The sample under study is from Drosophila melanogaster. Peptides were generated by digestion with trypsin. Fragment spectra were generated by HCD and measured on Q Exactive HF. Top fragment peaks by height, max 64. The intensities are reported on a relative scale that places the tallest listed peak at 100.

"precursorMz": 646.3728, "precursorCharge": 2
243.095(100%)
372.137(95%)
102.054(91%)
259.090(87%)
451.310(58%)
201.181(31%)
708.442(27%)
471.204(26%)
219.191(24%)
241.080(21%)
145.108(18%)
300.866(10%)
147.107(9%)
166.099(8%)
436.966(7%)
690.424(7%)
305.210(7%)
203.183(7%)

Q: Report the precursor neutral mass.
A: 1290.731 Da; that is (m/z − 1.00728) times 2.

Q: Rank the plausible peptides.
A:
* [Acetyl]-AEEVIGTVK[iTRAQ8plex]: confident

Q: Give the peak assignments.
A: 102.05 -> imm(E), 241.08 -> internal-EE-H2O, 243.10 -> b2, 259.09 -> internal-EE, 305.21 -> cleaved tag, 372.14 -> b3, 451.31 -> y1, 471.20 -> b4, 708.44 -> y4

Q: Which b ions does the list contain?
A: b2, b3 and b4.

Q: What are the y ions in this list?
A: y1 and y4.

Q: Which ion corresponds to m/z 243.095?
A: mz=243.095; ion=b2; description=the first 2 residues (AE), charge 1+